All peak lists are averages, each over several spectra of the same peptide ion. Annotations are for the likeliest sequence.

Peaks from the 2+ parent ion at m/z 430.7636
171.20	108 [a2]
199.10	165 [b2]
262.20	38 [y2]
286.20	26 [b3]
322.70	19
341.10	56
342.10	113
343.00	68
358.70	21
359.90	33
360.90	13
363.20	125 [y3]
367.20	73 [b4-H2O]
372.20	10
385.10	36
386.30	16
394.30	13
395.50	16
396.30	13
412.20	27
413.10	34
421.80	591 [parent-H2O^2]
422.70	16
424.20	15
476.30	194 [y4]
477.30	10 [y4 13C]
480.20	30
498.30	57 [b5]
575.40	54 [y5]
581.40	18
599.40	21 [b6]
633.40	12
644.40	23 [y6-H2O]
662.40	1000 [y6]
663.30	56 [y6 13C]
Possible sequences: {"VVSVLTSR": "99%"}
Modified residues: none
Formula: C37H69N11O12
Intensity explained: 81%
From protein: Vacuolar protein sorting-associated protein 74 (vps74, O14205)
Location: 217-224
Taxon: Schizosaccharomyces pombe
Stretches of unproven order: S7-R8

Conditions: organism=Schizosaccharomyces pombe. Fragment ions were generated by CID. Expect fragment mass errors of up to 0.5 m/z.